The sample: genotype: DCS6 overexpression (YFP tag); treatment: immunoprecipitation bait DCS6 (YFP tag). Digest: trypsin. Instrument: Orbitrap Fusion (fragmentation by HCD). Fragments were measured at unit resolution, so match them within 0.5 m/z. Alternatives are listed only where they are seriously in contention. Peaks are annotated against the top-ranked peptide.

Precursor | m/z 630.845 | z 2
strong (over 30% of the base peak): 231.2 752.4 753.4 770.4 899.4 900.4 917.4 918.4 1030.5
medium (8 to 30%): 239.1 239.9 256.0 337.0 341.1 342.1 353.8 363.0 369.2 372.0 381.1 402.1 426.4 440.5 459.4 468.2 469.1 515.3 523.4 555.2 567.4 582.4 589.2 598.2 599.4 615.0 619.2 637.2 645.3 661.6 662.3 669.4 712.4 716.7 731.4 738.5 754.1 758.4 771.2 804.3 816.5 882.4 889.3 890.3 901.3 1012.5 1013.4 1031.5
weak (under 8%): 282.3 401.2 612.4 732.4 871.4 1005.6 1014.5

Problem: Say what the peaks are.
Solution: 231.2 y2, 256.0 b3, 369.2 b4, 555.2 b6, 669.4 b7, 752.4 b8-18, 770.4 b8, 771.2 b8 isotope, 899.4 b9-18, 900.4 b9-17, 901.3 b9-17 isotope, 917.4 b9, 918.4 b9 isotope, 1005.6 y9, 1012.5 b10-18, 1013.4 b10-18 isotope, 1030.5 b10, 1031.5 b10 isotope

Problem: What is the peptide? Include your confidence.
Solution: SPAIGENTFILV [near certain, 99%]

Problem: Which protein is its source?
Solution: procollagen-proline 4-dioxygenase (AT9943_LOCUS12296, A0A7G2ERG3), residues 889 to 900; number of other genes with the same peptide: 2.

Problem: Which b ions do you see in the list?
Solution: b3, b4, b6, b7, b8, b9 and b10.

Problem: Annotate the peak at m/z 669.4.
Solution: The peak at m/z 669.4 belongs to b7, i.e. the first 7 residues (SPAIGEN), charge 1+.